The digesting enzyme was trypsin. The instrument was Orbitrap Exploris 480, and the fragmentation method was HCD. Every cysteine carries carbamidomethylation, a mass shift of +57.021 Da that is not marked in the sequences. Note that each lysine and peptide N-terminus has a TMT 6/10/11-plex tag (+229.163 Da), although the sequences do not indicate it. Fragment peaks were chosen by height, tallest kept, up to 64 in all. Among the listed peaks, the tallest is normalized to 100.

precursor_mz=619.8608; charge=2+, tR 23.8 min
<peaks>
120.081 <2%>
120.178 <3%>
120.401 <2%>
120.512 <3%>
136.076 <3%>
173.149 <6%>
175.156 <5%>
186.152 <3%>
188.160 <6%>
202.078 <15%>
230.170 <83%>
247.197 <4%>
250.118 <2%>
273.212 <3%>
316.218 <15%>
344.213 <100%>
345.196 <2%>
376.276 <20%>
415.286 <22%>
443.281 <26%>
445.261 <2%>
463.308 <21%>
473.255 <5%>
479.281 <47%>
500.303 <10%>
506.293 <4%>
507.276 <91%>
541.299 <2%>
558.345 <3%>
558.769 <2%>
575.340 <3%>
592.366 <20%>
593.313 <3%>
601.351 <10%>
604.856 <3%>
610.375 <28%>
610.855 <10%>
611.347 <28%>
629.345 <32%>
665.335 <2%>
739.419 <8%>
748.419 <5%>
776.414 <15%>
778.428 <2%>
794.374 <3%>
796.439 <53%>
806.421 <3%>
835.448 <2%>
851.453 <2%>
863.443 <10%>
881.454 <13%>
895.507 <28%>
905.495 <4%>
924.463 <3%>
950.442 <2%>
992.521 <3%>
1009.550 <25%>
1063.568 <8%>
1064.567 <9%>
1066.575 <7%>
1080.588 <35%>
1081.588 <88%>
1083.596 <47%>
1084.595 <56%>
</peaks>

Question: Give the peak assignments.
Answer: {"376.28": "y1+", "463.31": "y2+", "610.38": "y3+", "739.42": "y4+", "796.44": "y5+", "895.51": "y6+", "344.21": "b1+", "443.28": "b2+", "500.30": "b3+", "629.35": "b4+", "776.41": "b5+", "863.44": "b6+", "592.37": "y3-H2O+", "778.43": "y5-H2O+", "316.22": "a1+", "415.29": "a2+", "601.35": "a4+", "748.42": "a5+", "835.45": "a6+", "610.86": "p-H2O++", "611.35": "p-NH3++", "120.08": "imm(F)", "230.17": "intact tag"}

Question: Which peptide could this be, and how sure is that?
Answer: NVGEFSK
Certainty: very strong, 99%
Close rivals: nothing close